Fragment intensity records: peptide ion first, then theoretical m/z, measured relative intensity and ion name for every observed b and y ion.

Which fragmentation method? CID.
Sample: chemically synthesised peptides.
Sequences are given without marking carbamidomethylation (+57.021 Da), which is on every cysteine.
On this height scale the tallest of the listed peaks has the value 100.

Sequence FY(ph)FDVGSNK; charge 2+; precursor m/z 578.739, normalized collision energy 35
(261.156;5.0) <y2>
(348.188;4.0) <y3>
(391.105;70.0) <b2>
(405.209;40.0) <y4>
(504.278;37.0) <y5>
(505.205;6.0) <y8(2+)>
(538.174;13.0) <b3>
(619.305;20.0) <y6>
(653.201;32.0) <b4>
(752.269;16.0) <b5>
(766.373;100.0) <y7>
(809.291;4.0) <b6>
(896.323;4.0) <b7>
(1009.403;13.0) <y8>
(1010.366;6.0) <b8>

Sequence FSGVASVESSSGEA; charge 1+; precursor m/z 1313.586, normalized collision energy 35
(462.235;2.0) <b5>
(537.215;2.0) <y6>
(549.267;4.0) <b6>
(648.335;9.0) <b7>
(666.258;15.0) <y7>
(765.326;7.0) <y8>
(777.378;13.0) <b8>
(852.358;15.0) <y9>
(864.410;12.0) <b9>
(923.395;13.0) <y10>
(951.442;10.0) <b10>
(1038.474;15.0) <b11>
(1079.485;18.0) <y12>
(1095.495;10.0) <b12>
(1166.517;2.0) <y13>
(1224.538;100.0) <b13>

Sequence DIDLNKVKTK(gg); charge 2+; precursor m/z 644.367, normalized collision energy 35
(229.118;12.0) <b2>
(261.156;18.0) <y1>
(344.145;48.0) <b3>
(359.235;2.0) <y5(2+)>
(362.203;39.0) <y2>
(416.256;8.0) <y6(2+)>
(457.229;11.0) <b4>
(463.769;11.0) <b8(2+)>
(472.798;48.0) <y7(2+)>
(490.298;43.0) <y3>
(514.293;3.0) <b9(2+)>
(530.311;67.0) <y8(2+)>
(571.272;19.0) <b5>
(586.854;100.0) <y9(2+)>
(589.367;59.0) <y4>
(699.367;8.0) <b6>
(717.462;38.0) <y5>
(798.436;42.0) <b7>
(831.505;52.0) <y6>
(926.531;20.0) <b8>
(944.589;12.0) <y7>
(1027.578;11.0) <b9>
(1059.616;14.0) <y8>

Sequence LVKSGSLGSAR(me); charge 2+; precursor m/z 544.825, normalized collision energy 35
(189.135;3.0) <y1>
(213.160;2.0) <b2>
(341.255;3.0) <b3>
(343.216;1.0) <b7(2+)>
(347.204;1.0) <y3>
(404.225;10.0) <y4>
(415.243;2.0) <b9(2+)>
(428.287;9.0) <b4>
(438.749;100.0) <y9(2+)>
(450.761;1.0) <b10(2+)>
(485.308;3.0) <b5>
(488.283;11.0) <y10(2+)>
(517.309;7.0) <y5>
(572.340;2.0) <b6>
(604.341;5.0) <y6>
(661.363;22.0) <y7>
(685.424;5.0) <b7>
(742.446;1.0) <b8>
(748.395;59.0) <y8>
(876.490;15.0) <y9>
(900.515;2.0) <b10>

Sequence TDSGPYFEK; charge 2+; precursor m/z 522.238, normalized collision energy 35
(217.082;37.3) <b2>
(276.155;5.9) <y2>
(304.114;5.9) <b3>
(342.174;3.9) <y5(2+)>
(361.135;2.0) <b4>
(414.200;9.8) <y7(2+)>
(423.224;17.7) <y3>
(458.188;2.0) <b5>
(586.287;2.0) <y4>
(621.251;2.0) <b6>
(683.340;19.6) <y5>
(740.361;21.6) <y6>
(768.320;3.9) <b7>
(827.393;100.0) <y7>
(897.362;5.9) <b8>
(942.420;2.0) <y8>

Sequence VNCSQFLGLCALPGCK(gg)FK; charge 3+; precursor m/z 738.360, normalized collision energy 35
(214.119;2.0) <b2>
(294.181;1.0) <y2>
(348.679;1.0) <y4(2+)>
(374.149;6.0) <b3>
(425.716;22.0) <y6(2+)>
(461.181;1.0) <b4>
(482.258;5.0) <y7(2+)>
(517.776;2.0) <y8(2+)>
(536.319;4.0) <y3>
(589.240;8.0) <b5>
(654.334;5.0) <y10(2+)>
(682.844;20.0) <y11(2+)>
(696.350;7.0) <y4>
(753.371;5.0) <y5>
(812.921;21.0) <y13(2+)>
(849.392;9.0) <b7>
(850.424;100.0) <y6>
(876.950;11.0) <y14(2+)>
(906.414;6.0) <b8>
(920.466;42.0) <y15(2+)>
(960.450;2.0) <b16(2+)>
(963.508;8.0) <y7>
(1000.481;70.0) <y16(2+)>
(1019.498;4.0) <b9>
(1034.545;7.0) <y8>
(1057.503;6.0) <y17(2+)>
(1179.529;1.0) <b10>
(1194.576;4.0) <y9>
(1250.566;9.0) <b11>
(1363.650;3.0) <b12>
(1364.681;3.0) <y11>

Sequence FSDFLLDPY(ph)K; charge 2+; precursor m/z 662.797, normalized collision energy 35
(235.108;6.0) <b2>
(350.135;17.0) <b3>
(390.142;3.0) <y2>
(487.195;91.0) <y3>
(488.233;9.0) <y7(2+)>
(497.203;12.0) <b4>
(545.746;1.0) <y8(2+)>
(602.222;100.0) <y4>
(610.287;44.0) <b5>
(715.306;95.0) <y5>
(723.371;42.0) <b6>
(828.390;49.0) <y6>
(838.398;50.0) <b7>
(975.459;22.0) <y7>
(1090.486;27.0) <y8>
(1177.518;6.0) <y9>
(1178.481;4.0) <b9>

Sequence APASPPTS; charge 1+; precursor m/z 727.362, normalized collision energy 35
(304.150;7.0) <y3>
(401.203;100.0) <y4>
(424.219;3.0) <b5>
(488.235;12.0) <y5>
(622.320;7.0) <b7>
(656.325;4.0) <y7>

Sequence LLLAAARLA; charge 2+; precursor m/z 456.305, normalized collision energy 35
(203.139;10.0) <y2>
(227.175;47.0) <b2>
(340.259;31.0) <b3>
(343.221;29.0) <y7(2+)>
(355.240;18.0) <b7(2+)>
(359.240;11.0) <y3>
(399.763;5.0) <y8(2+)>
(411.297;100.0) <b4>
(430.277;35.0) <y4>
(482.334;25.0) <b5>
(501.314;48.0) <y5>
(553.371;9.0) <b6>
(572.352;52.0) <y6>
(685.436;86.0) <y7>
(709.472;27.0) <b7>
(822.556;6.0) <b8>